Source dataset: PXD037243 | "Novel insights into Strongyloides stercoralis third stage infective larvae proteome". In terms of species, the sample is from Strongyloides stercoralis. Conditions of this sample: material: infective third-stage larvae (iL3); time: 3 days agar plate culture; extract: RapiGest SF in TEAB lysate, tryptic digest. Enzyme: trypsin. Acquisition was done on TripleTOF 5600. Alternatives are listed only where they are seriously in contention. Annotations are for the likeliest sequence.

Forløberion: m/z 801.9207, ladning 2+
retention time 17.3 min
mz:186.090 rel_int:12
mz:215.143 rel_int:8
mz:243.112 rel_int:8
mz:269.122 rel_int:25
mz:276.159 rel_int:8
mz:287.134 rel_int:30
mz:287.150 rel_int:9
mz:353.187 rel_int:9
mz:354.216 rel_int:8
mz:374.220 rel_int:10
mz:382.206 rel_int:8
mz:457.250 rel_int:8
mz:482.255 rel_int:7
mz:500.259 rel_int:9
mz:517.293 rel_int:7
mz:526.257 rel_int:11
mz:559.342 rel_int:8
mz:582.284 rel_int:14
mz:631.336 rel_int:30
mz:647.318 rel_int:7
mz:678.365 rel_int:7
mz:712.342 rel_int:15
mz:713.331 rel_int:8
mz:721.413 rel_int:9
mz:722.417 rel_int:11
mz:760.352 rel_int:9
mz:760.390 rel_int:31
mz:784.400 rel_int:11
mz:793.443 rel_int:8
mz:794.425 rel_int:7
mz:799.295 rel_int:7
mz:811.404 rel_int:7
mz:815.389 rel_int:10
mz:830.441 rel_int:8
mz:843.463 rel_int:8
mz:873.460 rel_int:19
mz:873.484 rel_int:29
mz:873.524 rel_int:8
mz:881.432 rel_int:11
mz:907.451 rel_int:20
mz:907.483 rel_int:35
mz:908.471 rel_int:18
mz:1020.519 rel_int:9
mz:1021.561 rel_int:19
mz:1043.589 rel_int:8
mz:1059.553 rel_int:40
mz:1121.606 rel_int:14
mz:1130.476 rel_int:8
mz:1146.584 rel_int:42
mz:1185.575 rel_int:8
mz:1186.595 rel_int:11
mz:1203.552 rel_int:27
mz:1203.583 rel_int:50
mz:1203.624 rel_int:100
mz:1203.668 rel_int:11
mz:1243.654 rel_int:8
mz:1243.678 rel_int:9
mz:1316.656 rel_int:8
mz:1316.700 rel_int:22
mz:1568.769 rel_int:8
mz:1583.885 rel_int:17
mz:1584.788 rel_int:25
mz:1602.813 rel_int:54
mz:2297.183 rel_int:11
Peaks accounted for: 276.159 [y2 +EK] | 517.293 [y4 +QL] | 631.336 [y5 +N] | 760.390 [y6 +E] | 873.460 [y7 +L] | 1059.553 [y8 +W] | 1146.584 [y9 +S] | 1203.583 [y10 +G] | 1316.700 [y11 +L] | 186.090 [b2 +AN] | 287.134 [b3 +T] | 457.250 [b5 +LG] | 1185.575 [y10-H2O] | 1186.595 [y10-NH3] | 269.122 [b3-H2O] | 382.206 [b4-H2O] | 526.257 [b6-H2O] | 712.342 [b7-H2O] | 713.331 [b7-NH3] | 1602.813 [precursor]
Assignment: ANTLGSWLENQLEK 90%
Modifications: none
Precursor mass error: +13.7 ppm
Protein: Alpha-actinin, sarcomeric (A0A913I904)
Position in protein: 669-682